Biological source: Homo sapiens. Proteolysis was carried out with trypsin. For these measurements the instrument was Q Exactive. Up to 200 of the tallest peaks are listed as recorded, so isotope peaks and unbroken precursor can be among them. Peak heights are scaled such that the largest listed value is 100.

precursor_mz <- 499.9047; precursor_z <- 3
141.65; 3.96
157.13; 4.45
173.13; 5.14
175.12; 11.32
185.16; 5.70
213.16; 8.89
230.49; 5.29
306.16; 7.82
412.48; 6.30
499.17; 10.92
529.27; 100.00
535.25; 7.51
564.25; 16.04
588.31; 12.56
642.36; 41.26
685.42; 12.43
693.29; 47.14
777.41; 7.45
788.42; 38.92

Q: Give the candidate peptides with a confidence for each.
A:
1. SRLGDLYEEEMR (near certain)

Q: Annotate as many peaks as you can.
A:
175.12 → y1
306.16 → y2
529.27 → b5
564.25 → y4
642.36 → b6
693.29 → y5

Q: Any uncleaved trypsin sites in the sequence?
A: Yes, 1; the enzyme did not cut after R2.